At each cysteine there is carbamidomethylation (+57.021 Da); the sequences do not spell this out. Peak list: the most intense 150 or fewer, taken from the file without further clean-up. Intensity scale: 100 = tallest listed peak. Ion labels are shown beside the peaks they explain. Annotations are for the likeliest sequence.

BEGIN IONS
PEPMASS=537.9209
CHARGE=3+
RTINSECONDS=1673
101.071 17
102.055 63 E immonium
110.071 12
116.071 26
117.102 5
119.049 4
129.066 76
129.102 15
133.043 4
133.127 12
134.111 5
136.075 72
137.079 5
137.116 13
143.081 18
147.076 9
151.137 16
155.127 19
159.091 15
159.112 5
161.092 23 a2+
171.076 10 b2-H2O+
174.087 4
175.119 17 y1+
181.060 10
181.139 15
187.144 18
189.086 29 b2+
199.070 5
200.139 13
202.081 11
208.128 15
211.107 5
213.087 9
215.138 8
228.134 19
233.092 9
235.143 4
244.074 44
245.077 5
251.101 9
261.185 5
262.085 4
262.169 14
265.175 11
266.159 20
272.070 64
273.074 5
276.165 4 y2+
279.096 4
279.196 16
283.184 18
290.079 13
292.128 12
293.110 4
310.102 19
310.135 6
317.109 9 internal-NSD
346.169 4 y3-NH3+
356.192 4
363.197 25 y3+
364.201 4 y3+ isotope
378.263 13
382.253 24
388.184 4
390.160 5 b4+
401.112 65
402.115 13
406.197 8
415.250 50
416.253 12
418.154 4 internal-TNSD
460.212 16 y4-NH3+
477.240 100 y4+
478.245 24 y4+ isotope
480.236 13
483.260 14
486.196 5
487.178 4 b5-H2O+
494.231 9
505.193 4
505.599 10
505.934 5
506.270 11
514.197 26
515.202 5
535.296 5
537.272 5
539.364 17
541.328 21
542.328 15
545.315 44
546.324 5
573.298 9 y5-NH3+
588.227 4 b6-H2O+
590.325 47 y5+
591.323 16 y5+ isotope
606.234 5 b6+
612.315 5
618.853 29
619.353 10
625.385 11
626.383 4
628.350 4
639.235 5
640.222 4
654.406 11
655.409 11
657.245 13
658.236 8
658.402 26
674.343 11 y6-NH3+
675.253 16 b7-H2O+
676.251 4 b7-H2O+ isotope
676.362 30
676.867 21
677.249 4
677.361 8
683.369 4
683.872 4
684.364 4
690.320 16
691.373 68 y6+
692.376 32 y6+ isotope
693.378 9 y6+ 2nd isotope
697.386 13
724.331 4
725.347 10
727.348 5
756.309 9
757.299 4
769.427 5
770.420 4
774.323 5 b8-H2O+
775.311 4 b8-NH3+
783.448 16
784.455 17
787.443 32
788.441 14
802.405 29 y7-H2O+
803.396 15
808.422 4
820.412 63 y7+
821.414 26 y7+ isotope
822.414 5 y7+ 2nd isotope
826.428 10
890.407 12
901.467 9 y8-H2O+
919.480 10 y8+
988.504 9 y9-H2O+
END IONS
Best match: STNSDTSVETLNSTR
Est. probability: 99%
Formula: C62H106N20O30
Monoisotopic mass: 1610.7384 Da
From protein: Rho GTPase-activating protein 15 (ARHGAP15, Q53QZ3)
Position in protein: 4-18
Protein's organism: Homo sapiens
Stretches of unproven order: S1-T2, N3-S4, D5-T6

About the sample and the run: The sample was taken from Homo sapiens. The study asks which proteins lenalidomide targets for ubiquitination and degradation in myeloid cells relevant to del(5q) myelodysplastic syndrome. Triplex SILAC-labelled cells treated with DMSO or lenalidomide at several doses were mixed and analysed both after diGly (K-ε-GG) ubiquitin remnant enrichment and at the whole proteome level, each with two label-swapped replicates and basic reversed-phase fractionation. Recorded for this sample: extract: whole proteome; method: triplex SILAC (light/medium/heavy), basic reversed-phase fractionation, Q Exactive; silac mix: light lenalidomide 1 uM, medium lenalidomide 10 uM, heavy DMSO; fraction: 08. The enzyme used for digestion was trypsin. Fragmentation was carried out by HCD.